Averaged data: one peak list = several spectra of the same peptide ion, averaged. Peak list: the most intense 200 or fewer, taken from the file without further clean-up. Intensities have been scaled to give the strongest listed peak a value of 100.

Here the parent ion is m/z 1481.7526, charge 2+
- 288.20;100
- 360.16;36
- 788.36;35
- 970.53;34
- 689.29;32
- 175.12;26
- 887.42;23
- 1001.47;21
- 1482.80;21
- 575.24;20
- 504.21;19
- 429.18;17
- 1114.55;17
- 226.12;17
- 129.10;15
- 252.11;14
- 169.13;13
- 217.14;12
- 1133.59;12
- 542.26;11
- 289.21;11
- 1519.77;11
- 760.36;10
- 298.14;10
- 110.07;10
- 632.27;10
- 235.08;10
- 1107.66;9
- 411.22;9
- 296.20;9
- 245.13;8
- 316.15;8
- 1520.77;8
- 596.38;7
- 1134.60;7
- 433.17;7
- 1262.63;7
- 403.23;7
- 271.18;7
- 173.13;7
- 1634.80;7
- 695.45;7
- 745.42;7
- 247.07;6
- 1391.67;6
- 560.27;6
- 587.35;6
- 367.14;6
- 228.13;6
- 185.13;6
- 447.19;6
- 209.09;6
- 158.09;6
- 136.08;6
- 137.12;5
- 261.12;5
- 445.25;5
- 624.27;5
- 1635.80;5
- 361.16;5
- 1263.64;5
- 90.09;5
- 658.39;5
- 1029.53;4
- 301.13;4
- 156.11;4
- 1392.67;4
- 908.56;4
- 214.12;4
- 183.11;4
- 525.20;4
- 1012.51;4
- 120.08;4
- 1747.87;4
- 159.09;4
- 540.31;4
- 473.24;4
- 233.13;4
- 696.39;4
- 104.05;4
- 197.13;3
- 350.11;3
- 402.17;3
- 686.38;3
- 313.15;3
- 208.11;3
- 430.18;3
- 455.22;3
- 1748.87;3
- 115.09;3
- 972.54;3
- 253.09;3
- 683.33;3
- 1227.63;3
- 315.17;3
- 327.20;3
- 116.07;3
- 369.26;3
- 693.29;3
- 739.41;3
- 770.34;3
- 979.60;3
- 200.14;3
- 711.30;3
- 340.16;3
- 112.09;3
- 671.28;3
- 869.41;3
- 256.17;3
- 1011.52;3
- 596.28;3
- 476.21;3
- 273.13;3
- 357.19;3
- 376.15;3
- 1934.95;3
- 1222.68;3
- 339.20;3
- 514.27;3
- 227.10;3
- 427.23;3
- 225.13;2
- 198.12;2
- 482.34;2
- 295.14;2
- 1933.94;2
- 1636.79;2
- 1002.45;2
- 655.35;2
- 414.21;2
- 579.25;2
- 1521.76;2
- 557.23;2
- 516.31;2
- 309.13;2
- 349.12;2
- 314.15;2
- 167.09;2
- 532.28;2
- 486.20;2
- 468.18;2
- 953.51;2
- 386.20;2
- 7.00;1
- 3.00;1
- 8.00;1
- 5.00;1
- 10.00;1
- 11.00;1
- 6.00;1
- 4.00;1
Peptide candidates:
- LMDLSINKNWIDKEEYPQSAAIDLR, probability 99%
Calculated monoisotopic mass: 2961.4906 Da
Fragment ions: immonium M (104.05), immonium R-NH3 (112.09), immonium Y (136.08), y1-NH3 (158.09), immonium W (159.09), y1 (175.12), a2 (217.14), b2 (245.13), y2-NH3 (271.18), y2 (288.20), y2 isotope (289.21), internal PQS-H2O (295.14), internal DLS-H2O (298.14), internal PQS (313.15), internal SIN (315.17), internal DLS (316.15), internal NKN (357.19), b3 (360.16), b3 isotope (361.16), y3-NH3 (386.20), y3 (403.23), internal NWI (414.21), a4 (445.25), internal MDLS (447.19), internal PQSAA (455.22), b4 (473.24), internal YPQS (476.21), y4 (516.31), a5 (532.28), b5-H2O (542.26), b5 (560.27), y5 (587.35), b6-H2O (655.35), y6 (658.39), y7 (745.42), y9-NH3 (953.51), y9 (970.53), b9-H2O (1011.52), b9-NH3 (1012.51), b9 (1029.53), y10 (1133.59), y10 isotope (1134.60), y11 (1262.63), y11 isotope (1263.64), y12 (1391.67), y12 isotope (1392.67), y13 (1519.77), y13 isotope (1520.77), y13 2nd isotope (1521.76), y14 (1634.80), y14 isotope (1635.80), y14 2nd isotope (1636.79), y15 (1747.87), y15 isotope (1748.87)

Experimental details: The sample was prepared from Escherichia coli. The technique used to fragment the peptides was HCD.